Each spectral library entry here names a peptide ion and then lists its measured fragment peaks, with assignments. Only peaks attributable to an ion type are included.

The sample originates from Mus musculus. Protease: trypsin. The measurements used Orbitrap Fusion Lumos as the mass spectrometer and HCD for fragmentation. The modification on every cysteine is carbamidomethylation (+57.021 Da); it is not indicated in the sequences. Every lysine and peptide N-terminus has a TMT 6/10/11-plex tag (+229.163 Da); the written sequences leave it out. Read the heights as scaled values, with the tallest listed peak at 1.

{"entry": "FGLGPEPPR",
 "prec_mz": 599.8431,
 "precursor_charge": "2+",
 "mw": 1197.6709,
 "masses": [175.119, 230.170, 255.145, 272.172, 349.244, 351.214, 352.198, 369.225, 377.239, 434.260, 519.350, 547.344, 595.320, 604.366, 652.341, 701.418, 765.425, 802.466, 822.446, 830.461],
 "heights": [0.425, 0.782, 0.198, 0.065, 0.124, 0.083, 0.449, 0.987, 0.180, 0.236, 0.176, 0.317, 0.073, 0.625, 0.163, 0.052, 0.058, 0.620, 0.302, 1.000],
 "assignment": ["y1", "cleaved tag", "y2-NH3", "y2", "a1", "y3-H2O", "y3-NH3", "y3", "b1", "b2", "a3", "b3", "y5", "b4", "y6", "b5", "y7", "a6", "y8", "b6"]}
ID confidence: firm, 99%

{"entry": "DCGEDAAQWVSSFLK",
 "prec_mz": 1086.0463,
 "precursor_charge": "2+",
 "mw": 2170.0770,
 "masses": [120.081, 159.092, 230.170, 345.197, 376.276, 477.233, 489.360, 505.228, 534.253, 562.249, 636.429, 663.297, 691.292, 723.461, 788.310, 792.481, 806.319, 810.493, 849.361, 877.356, 909.561, 920.399, 948.393, 1048.456, 1058.439, 1076.452, 1077.041, 1095.641, 1206.674, 1223.699, 1234.538, 1244.522, 1262.531, 1294.736, 1333.606, 1361.599, 1365.772, 1430.623, 1448.631, 1480.798, 1517.653, 1535.664, 1664.720, 1666.861, 1682.732, 1795.816, 1826.899],
 "heights": [0.044, 0.085, 0.432, 0.204, 0.423, 0.068, 0.198, 0.094, 0.024, 0.066, 0.160, 0.085, 0.153, 0.221, 0.045, 0.041, 1.000, 0.460, 0.039, 0.416, 0.247, 0.084, 0.479, 0.136, 0.028, 0.860, 0.078, 0.254, 0.052, 0.123, 0.136, 0.028, 0.314, 0.090, 0.034, 0.193, 0.169, 0.039, 0.059, 0.053, 0.064, 0.039, 0.061, 0.027, 0.037, 0.032, 0.039],
 "assignment": ["imm(F)", "imm(W)", "cleaved tag", "b1", "y1", "a2", "y2", "b2", "a3", "b3", "y3", "a4", "b4", "y4", "b5-H2O", "y5-H2O", "b5", "y5", "a6", "b6", "y6", "a7", "b7", "a8", "b8-H2O", "b8", "prec-H2O++", "y7", "y8-NH3", "y8", "a9", "b9-H2O", "b9", "y9", "a10", "b10", "y10", "b11-H2O", "b11", "y11", "b12-H2O", "b12", "b13-H2O", "y13", "b13", "b14", "y14"]}
ID confidence: firm, 99%

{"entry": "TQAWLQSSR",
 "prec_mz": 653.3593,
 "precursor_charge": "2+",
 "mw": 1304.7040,
 "masses": [158.092, 159.092, 175.119, 230.170, 242.150, 245.124, 262.151, 300.170, 303.223, 331.218, 332.157, 349.183, 431.281, 441.266, 459.277, 477.242, 502.319, 530.314, 590.327, 644.354, 644.848, 688.398, 716.393, 776.405, 829.477, 847.442, 929.541, 957.536, 958.473, 975.500, 1044.567],
 "heights": [0.159, 0.250, 0.428, 1.000, 0.069, 0.102, 0.084, 0.062, 0.126, 0.257, 0.131, 0.079, 0.080, 0.065, 0.281, 0.066, 0.160, 0.799, 0.179, 0.356, 0.076, 0.289, 0.812, 0.257, 0.520, 0.333, 0.069, 0.261, 0.105, 0.402, 0.095],
 "assignment": ["y1-NH3", "imm(W)", "y1", "cleaved tag", "int. LQ", "y2-NH3", "y2", "int. WL", "a1", "b1", "y3-NH3", "y3", "a2", "b2-H2O", "b2", "y4", "a3", "b3", "y5", "prec-H2O++", "prec-NH3++", "a4", "b4", "y6", "b5", "y7", "a6", "b6", "y8-NH3", "y8", "b7"]}
ID confidence: firm, 99%

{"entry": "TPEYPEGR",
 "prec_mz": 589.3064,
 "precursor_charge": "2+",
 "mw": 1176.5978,
 "masses": [136.076, 158.092, 175.119, 199.108, 215.114, 227.103, 230.170, 232.140, 303.223, 331.218, 390.166, 441.210, 458.236, 529.319, 557.314, 580.301, 621.299, 692.382, 720.377, 750.341, 830.368, 847.395, 918.476, 946.472],
 "heights": [0.089, 0.095, 0.252, 0.071, 0.082, 0.234, 0.663, 0.562, 0.291, 0.534, 0.128, 0.229, 0.170, 0.082, 0.447, 0.089, 0.466, 0.179, 0.426, 0.070, 0.093, 1.000, 0.084, 0.197],
 "assignment": ["imm(Y)", "y1-NH3", "y1", "int. PE-CO", "y2-NH3", "int. PE", "cleaved tag", "y2", "a1", "b1", "int. PEY", "y4-NH3", "y4", "a3", "b3", "prec-H2O++", "y5", "a4", "b4", "y6", "y7-NH3", "y7", "a6", "b6"]}
ID confidence: firm, 99%

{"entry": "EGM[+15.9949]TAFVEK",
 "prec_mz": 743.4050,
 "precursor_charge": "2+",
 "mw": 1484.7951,
 "masses": [230.170, 331.218, 359.213, 376.276, 416.234, 499.272, 505.319, 600.319, 604.387, 671.357, 711.406, 734.432, 751.455, 818.424, 822.492, 917.493, 923.538, 1046.535, 1063.597],
 "heights": [1.000, 0.289, 0.280, 0.926, 0.120, 0.122, 0.372, 0.123, 0.174, 0.225, 0.187, 0.077, 0.174, 0.217, 0.402, 0.149, 0.086, 0.107, 0.097],
 "assignment": ["cleaved tag", "a1", "b1", "y1", "b2", "b3-CH4SO", "y2", "b4-CH4SO", "y3", "b5-CH4SO", "prec-CH4SO++", "y4-NH3", "y4", "b6-CH4SO", "y5", "b7-CH4SO", "y6", "b8-CH4SO", "y8-CH4SO"]}
ID confidence: firm, 99%

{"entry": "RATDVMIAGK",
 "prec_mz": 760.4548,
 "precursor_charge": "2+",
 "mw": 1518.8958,
 "masses": [230.170, 376.276, 386.272, 433.298, 504.335, 541.331, 558.356, 617.418, 656.357, 673.383, 748.459, 751.449, 751.942, 755.425, 772.451, 847.528, 875.497, 886.465, 903.492, 962.549, 988.580, 999.550, 1016.577, 1059.617, 1063.602, 1070.588, 1087.615, 1116.636, 1134.638, 1144.633],
 "heights": [0.526, 0.304, 0.125, 0.196, 0.242, 0.037, 0.043, 0.126, 0.246, 0.888, 0.136, 0.130, 1.000, 0.124, 0.057, 0.600, 0.053, 0.133, 0.090, 0.040, 0.091, 0.111, 0.098, 0.063, 0.072, 0.064, 0.057, 0.028, 0.206, 0.069],
 "assignment": ["cleaved tag", "y1", "b1", "y2", "y3", "b3-NH3", "b3", "y4", "b4-NH3", "b4", "y5", "prec-H2O++", "prec-NH3++", "b5-NH3", "b5", "y6", "a6", "b6-NH3", "b6", "y7", "a7", "b7-NH3", "b7", "a8", "y8", "b8-NH3", "b8", "y9-H2O", "y9", "b9"]}
ID confidence: firm, 99%